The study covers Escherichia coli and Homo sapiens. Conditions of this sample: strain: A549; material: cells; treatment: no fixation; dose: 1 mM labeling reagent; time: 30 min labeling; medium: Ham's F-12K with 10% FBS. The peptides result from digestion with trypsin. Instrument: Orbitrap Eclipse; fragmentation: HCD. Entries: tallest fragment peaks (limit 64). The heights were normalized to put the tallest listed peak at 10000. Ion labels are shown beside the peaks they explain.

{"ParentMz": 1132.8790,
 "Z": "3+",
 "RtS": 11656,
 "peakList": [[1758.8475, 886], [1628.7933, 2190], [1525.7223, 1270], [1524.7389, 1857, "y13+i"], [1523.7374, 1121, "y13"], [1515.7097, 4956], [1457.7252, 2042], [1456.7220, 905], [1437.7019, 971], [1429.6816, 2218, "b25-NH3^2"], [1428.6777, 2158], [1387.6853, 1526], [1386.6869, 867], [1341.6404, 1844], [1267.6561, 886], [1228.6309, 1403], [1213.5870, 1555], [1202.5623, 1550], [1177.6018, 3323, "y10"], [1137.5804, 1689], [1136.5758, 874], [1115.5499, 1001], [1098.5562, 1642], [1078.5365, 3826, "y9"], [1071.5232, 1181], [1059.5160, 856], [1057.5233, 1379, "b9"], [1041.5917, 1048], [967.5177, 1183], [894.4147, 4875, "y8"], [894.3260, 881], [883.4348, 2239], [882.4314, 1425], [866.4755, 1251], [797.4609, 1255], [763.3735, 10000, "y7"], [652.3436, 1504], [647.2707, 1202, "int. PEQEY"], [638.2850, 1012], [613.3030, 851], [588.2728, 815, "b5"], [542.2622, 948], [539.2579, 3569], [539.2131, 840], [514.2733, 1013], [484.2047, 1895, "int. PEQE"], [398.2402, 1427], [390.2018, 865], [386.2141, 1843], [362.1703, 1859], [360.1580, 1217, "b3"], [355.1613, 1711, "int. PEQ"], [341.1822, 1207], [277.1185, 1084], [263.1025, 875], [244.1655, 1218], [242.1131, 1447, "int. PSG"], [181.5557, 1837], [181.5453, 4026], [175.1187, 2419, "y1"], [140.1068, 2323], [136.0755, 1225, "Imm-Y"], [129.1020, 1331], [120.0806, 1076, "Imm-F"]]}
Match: LMDLDVEQLGIPEQEYSC[Carbamidomethyl]VVK[Propionyl]MPSGEFAR (confidence 40%)